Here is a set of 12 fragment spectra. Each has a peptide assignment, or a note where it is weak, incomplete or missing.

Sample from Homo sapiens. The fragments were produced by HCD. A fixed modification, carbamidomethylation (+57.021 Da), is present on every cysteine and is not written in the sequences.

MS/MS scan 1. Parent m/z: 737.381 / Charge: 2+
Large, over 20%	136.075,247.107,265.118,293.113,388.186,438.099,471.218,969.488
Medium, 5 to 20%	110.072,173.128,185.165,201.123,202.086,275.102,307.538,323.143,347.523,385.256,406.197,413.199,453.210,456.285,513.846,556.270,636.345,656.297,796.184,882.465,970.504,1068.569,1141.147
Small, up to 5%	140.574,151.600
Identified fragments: {"110.072": "immonium H", "136.075": "immonium Y", "173.128": "int. SL-CO", "201.123": "int. SL", "265.118": "a2", "275.102": "b2-H2O", "293.113": "b2", "323.143": "int. NAH", "388.186": "b3-H2O", "406.197": "b3", "453.210": "y4-H2O", "471.218": "y4", "656.297": "y6", "882.465": "y8", "969.488": "y9", "1068.569": "y10"}
Proposed sequence: EYLVSLINAHSLD
Assignment confidence: 99%
Competing matches: none
Monoisotopic mass: 1472.7511 Da

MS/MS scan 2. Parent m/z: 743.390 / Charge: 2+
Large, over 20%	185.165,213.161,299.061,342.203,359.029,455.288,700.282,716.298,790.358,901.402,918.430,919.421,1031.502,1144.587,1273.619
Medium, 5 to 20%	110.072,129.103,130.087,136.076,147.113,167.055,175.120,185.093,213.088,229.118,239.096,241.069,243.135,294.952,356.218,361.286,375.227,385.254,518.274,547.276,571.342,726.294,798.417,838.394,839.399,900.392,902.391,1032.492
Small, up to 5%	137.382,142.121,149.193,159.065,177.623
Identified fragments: {"129.103": "y1-H2O", "130.087": "y1-NH3", "147.113": "y1", "185.165": "a2", "213.161": "b2", "229.118": "int. VE", "243.135": "int. EL", "342.203": "b3", "356.218": "int. ELI", "375.227": "y3", "455.288": "b4", "547.276": "y5", "790.358": "y7", "901.402": "y8-NH3", "918.430": "y8", "1031.502": "y9", "1144.587": "y10", "1273.619": "y11"}
Proposed sequence: IVELIQNEGDVEK
Assignment confidence: 90%
Competing matches: none
Monoisotopic mass: 1484.7722 Da

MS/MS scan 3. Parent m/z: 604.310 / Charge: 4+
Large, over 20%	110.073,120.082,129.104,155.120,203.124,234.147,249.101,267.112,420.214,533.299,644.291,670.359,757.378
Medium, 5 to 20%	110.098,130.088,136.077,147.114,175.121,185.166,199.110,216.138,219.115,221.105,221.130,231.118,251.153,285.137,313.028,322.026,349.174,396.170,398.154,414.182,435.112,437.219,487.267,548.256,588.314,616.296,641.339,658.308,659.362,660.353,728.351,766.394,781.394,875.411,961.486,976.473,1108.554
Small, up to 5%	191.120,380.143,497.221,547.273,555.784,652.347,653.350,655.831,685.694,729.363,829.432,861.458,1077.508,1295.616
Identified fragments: {"110.073": "immonium H", "120.082": "immonium F", "129.104": "y1-H2O", "130.088": "y1-NH3", "136.077": "immonium Y", "147.114": "y1", "216.138": "y2-H2O", "234.147": "y2", "349.174": "y3", "420.214": "y4", "437.219": "int. HLAD", "533.299": "y5", "652.347": "y6-H2O", "655.831": "y11^2", "670.359": "y6", "781.394": "y7-NH3", "961.486": "y8", "1108.554": "y9"}
Proposed sequence: ELSKANSRFATTFYQHLADSK
Assignment confidence: 90%
Competing matches: none
Monoisotopic mass: 2413.2026 Da

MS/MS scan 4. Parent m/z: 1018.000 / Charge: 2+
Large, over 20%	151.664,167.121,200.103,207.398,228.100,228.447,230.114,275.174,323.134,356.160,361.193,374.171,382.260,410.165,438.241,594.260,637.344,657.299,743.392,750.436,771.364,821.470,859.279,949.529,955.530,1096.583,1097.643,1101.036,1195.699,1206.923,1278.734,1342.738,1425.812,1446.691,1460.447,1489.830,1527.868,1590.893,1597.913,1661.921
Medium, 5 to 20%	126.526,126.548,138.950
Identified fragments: {"228.100": "b3-H2O", "275.174": "y2", "356.160": "b4-H2O", "374.171": "b4", "438.241": "y3", "637.344": "y5", "750.436": "y6", "821.470": "y7", "949.529": "y8", "1096.583": "y9"}
Proposed sequence: GSTQATFM[Oxidation]VFQALAQYQK
Assignment confidence: 90%
Competing matches: none
Monoisotopic mass: 2033.9881 Da

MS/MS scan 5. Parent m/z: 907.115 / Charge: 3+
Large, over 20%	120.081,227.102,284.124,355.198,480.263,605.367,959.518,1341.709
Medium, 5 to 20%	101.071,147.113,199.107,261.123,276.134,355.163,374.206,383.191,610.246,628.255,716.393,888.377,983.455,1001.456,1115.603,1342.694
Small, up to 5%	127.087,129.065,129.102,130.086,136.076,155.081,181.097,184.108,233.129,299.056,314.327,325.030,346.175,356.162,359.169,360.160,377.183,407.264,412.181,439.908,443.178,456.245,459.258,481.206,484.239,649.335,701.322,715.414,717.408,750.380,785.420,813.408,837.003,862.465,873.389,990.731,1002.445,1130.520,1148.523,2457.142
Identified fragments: {"101.071": "a2", "120.081": "immonium F", "127.087": "int. GP-CO", "129.065": "b2", "129.102": "y1-H2O", "130.086": "y1-NH3", "136.076": "immonium Y", "147.113": "y1", "155.081": "int. GP", "181.097": "int. TP-H2O", "199.107": "int. TP", "227.102": "int. PE", "233.129": "int. PY-CO", "261.123": "int. PY", "276.134": "int. FQ", "284.124": "int. GPE", "346.175": "int. PTF", "355.163": "int. PEQ", "359.169": "int. FQT-H2O", "374.206": "int. PYI", "377.183": "int. FQT", "383.191": "int. PEGV", "407.264": "y3", "412.181": "b5", "443.178": "int. PESE", "459.258": "int. PTFL", "480.263": "y8^2", "481.206": "b6-H2O", "605.367": "y5", "610.246": "b7-H2O", "628.255": "b7", "649.335": "int. PYIFQ", "715.414": "y6-H2O", "716.393": "y6-NH3", "750.380": "int. PYIFQT", "862.465": "y7", "888.377": "b9", "959.518": "y8", "983.455": "b10-H2O", "1001.456": "b10", "1115.603": "y10", "1130.520": "b11-H2O", "1148.523": "b11", "1341.709": "y12"}
Proposed sequence: GAGPESEPYIFQTPEGVPEQPTFLK at M+1
Assignment confidence: 90%
Competing matches: none
Monoisotopic mass: 2717.3225 Da

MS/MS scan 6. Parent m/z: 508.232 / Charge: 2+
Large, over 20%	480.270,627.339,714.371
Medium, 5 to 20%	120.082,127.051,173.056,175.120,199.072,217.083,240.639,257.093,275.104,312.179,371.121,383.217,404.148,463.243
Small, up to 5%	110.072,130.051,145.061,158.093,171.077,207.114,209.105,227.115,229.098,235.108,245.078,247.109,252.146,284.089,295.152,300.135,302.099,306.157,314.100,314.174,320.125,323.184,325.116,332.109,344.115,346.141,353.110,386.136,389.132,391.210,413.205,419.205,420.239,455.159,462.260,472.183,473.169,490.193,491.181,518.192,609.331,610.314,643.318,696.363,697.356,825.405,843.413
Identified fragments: {"110.072": "immonium H", "120.082": "immonium F", "145.061": "a2", "158.093": "y1-NH3", "173.056": "b2", "175.120": "y1", "199.072": "int. ES-H2O", "207.114": "int. SF-CO", "209.105": "int. AH", "217.083": "int. ES", "235.108": "int. SF", "240.639": "y4^2", "245.078": "int. DE", "284.089": "b3-H2O", "295.152": "y2-NH3", "302.099": "b3", "306.157": "int. PAH", "312.179": "y2", "314.100": "int. DES-H2O", "314.174": "y5^2", "332.109": "int. DES", "371.121": "b4-H2O", "383.217": "y3", "389.132": "b4", "413.205": "y7-H2O^2", "462.260": "y4-H2O", "463.243": "y4-NH3", "480.270": "y4", "518.192": "b5-H2O", "610.314": "y5-NH3", "627.339": "y5", "696.363": "y6-H2O", "714.371": "y6", "825.405": "y7-H2O", "843.413": "y7"}
Proposed sequence: GDESFPAHR
Assignment confidence: 90%
Competing matches: none
Monoisotopic mass: 1014.4519 Da

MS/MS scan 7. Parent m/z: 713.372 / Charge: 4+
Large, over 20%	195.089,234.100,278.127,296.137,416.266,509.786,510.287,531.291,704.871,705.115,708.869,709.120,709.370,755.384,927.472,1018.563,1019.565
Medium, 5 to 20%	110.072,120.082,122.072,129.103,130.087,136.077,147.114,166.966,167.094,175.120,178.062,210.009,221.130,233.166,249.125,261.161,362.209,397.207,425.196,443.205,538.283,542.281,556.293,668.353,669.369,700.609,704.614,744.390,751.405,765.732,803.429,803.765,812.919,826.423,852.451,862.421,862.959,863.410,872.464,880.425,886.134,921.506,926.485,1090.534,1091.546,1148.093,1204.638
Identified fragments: {"110.072": "immonium H", "120.082": "immonium F", "136.077": "immonium Y", "175.120": "y1", "278.127": "int. ASH-H2O", "296.137": "int. ASH", "362.209": "int. TFI", "416.266": "y4", "531.291": "y5", "542.281": "y15^3", "668.353": "y6", "708.869": "p-H2O^4", "709.120": "p-NH3^4", "709.370": "b6-NH3", "744.390": "y14^2", "755.384": "y7", "812.919": "y15^2", "826.423": "y8", "872.464": "b15-NH3^2", "926.485": "y17^2", "927.472": "y9", "1090.534": "y10"}
Proposed sequence: HTFIINCIQVHGQVLYTASHDGALR
Assignment confidence: 90%
Competing matches: none
Monoisotopic mass: 2849.4395 Da

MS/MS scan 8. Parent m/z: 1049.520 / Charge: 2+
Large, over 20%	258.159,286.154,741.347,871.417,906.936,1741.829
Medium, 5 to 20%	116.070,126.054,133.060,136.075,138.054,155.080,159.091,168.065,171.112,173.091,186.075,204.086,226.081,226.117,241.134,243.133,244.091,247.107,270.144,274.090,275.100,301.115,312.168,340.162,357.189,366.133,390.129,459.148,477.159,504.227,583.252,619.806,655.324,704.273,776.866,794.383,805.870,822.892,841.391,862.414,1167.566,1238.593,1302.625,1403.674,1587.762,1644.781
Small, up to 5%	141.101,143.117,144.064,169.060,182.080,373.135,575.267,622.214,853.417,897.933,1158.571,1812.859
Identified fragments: {"143.117": "int. VA-CO", "155.080": "int. PG", "159.091": "immonium W", "171.112": "int. VA", "226.117": "int. APG", "243.133": "y2-H2O", "244.091": "int. AGD", "258.159": "a2", "286.154": "b2", "357.189": "b3", "373.135": "int. AGDE", "504.227": "y5", "575.267": "y6", "794.383": "y17^2", "822.892": "y18^2", "853.417": "b9", "862.414": "y19-H2O^2", "871.417": "y19^2", "897.933": "y20-H2O^2", "906.936": "y20^2", "1158.571": "y12", "1302.625": "y14", "1403.674": "y15", "1587.762": "y17", "1644.781": "y18", "1741.829": "y19", "1812.859": "y20"}
Proposed sequence: WVAPGPSTGSGRAGLEAAGDEL
Assignment confidence: 90%
Competing matches: none
Monoisotopic mass: 2097.0127 Da

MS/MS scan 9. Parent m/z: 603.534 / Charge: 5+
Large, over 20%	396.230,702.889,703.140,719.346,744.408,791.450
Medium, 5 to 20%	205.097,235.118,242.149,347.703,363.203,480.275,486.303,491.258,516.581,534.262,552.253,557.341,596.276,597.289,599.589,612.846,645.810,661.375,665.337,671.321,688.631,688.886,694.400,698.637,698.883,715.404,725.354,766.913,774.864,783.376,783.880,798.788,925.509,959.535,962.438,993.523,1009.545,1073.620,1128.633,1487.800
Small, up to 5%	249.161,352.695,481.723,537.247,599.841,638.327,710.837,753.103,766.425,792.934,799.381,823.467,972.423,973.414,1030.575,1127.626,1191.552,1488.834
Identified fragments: {"205.097": "b2", "347.703": "y6^2", "363.203": "int. PPPA", "396.230": "y7^2", "480.275": "y9^2", "486.303": "y4", "557.341": "y5", "612.846": "y12^2", "661.375": "y13^2", "694.400": "y6", "715.404": "y20^3", "753.103": "y21^3", "766.913": "y15-H2O^2", "791.450": "y7", "798.788": "y22^3", "959.535": "y9", "1030.575": "y10", "1127.626": "y11", "1128.633": "y11 M+1"}
Proposed sequence: GFGGSNVHIILRPNTQPPPAPAPHATLPR at M+1
Assignment confidence: 80%
Competing matches: none

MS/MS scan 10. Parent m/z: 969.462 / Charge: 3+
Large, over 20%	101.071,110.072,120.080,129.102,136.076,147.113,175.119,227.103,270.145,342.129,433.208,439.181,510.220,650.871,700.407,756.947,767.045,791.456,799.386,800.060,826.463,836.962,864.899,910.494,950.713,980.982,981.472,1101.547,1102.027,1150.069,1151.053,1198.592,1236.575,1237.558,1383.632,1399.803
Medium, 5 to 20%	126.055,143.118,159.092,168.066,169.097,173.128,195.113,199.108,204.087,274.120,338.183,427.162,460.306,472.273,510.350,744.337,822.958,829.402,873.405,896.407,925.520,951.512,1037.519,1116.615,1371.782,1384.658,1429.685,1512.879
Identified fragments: {"101.071": "immonium Q", "110.072": "immonium H", "120.080": "immonium F", "136.076": "immonium Y", "175.119": "y1", "199.108": "a2", "227.103": "b2", "338.183": "y2", "342.129": "b3", "439.181": "b4", "510.220": "b5", "873.405": "y7", "980.982": "y17^2", "1101.547": "y20^2", "1150.069": "y21^2", "1198.592": "y22^2", "1236.575": "y10", "1383.632": "y11"}
Proposed sequence: PEDPAPPPGSPPQALAFPEHGSVYEYR at M+1
Assignment confidence: 85%
Competing matches: none
Monoisotopic mass: 2904.3719 Da

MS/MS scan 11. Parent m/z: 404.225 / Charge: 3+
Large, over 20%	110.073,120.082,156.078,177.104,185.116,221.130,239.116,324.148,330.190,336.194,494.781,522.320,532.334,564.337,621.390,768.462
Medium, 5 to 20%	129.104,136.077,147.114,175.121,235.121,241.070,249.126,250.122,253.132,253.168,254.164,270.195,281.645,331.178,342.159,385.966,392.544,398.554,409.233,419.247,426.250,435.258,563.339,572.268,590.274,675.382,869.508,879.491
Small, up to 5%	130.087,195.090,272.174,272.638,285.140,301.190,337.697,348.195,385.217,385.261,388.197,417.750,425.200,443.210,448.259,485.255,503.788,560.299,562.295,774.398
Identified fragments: {"110.073": "immonium H", "120.082": "immonium F", "156.078": "y1", "177.104": "a2", "221.130": "int. TF-CO", "235.121": "y2-H2O", "239.116": "int. HT", "249.126": "int. TF", "253.132": "y2", "254.164": "int. RP", "270.195": "int. LR", "285.140": "int. FH", "324.148": "b3-H2O", "336.194": "y8^3", "342.159": "b3", "348.195": "int. TFV", "385.217": "y9^3", "398.554": "p-NH3^3", "409.233": "y3", "425.200": "b4-H2O", "426.250": "y7-H2O^2", "435.258": "y7^2", "443.210": "b4", "485.255": "int. HTFV", "494.781": "y8-H2O^2", "503.788": "y8^2", "522.320": "y4", "572.268": "b5-H2O", "590.274": "b5", "621.390": "y5", "768.462": "y6", "869.508": "y7"}
Proposed sequence: GFHTFVLRPH
Assignment confidence: 99%
Competing matches: none
Monoisotopic mass: 1209.6407 Da

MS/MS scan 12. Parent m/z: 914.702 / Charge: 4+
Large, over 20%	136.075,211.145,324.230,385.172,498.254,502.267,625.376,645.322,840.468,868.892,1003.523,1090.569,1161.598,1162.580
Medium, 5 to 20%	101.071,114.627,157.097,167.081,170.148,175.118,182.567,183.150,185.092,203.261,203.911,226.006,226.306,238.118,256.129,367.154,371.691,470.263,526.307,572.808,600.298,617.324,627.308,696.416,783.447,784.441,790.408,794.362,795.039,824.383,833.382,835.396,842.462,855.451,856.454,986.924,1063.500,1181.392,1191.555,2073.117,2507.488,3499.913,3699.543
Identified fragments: {"101.071": "immonium Q", "136.075": "immonium Y", "157.097": "a2", "167.081": "b2-H2O", "175.118": "y1", "183.150": "int. PI-CO", "185.092": "b2", "211.145": "int. PI", "238.118": "b3-H2O", "256.129": "b3", "324.230": "int. PII", "367.154": "b4-H2O", "385.172": "b4", "470.263": "a5", "498.254": "b5", "502.267": "y9^2", "526.307": "y4", "617.324": "a6", "625.376": "y5", "627.308": "b6-H2O", "645.322": "b6", "696.416": "y6", "783.447": "y7", "840.468": "y8", "855.451": "b8", "856.454": "b8 M+1", "1003.523": "y9", "1090.569": "y10", "1161.598": "y11"}
Proposed sequence: PSAELFPIIVSQDCGHEETAQAIASYGSAVTHIR at M+1
Assignment confidence: 85%
Competing matches: none
Monoisotopic mass: 3653.7784 Da